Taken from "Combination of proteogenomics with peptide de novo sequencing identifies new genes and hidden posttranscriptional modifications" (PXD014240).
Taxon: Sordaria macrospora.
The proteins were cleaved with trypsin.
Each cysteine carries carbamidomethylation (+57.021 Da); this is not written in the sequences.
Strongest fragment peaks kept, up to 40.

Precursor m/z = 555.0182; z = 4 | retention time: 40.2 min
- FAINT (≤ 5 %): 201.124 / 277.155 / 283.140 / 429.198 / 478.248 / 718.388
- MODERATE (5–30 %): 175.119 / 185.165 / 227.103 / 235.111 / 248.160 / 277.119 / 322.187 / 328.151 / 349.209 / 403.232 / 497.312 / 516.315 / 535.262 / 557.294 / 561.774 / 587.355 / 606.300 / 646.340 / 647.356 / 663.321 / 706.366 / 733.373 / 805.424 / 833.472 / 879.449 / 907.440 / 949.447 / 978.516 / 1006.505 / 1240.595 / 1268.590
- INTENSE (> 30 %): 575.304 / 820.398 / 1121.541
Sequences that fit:
#1 DGKPHAGPFVDFESSAPETTK (confident, 99%)
Modified residues: none; Formula: C98H145N25O34; Error: +2.3 ppm; Matched intensity: 71%; Bonds covered: 14 of 20; Order not shown by the fragments: D1-H5, P8-F9, T20-K21
Ions assigned: internal PE (227.103), y2+ (248.160), internal FE (277.119), b3-H2O+ (283.140), internal PET (328.151), y3+ (349.209), internal PETT (429.198), y4+ (478.248), b5+ (535.262), y5-H2O+ (557.294), y5+ (575.304), b6+ (606.300), y6+ (646.340), b7+ (663.321), y7+ (733.373), y8+ (820.398), a9+ (879.449), b9+ (907.440), y9+ (949.447), a10+ (978.516), b10+ (1006.505), b11+ (1121.541)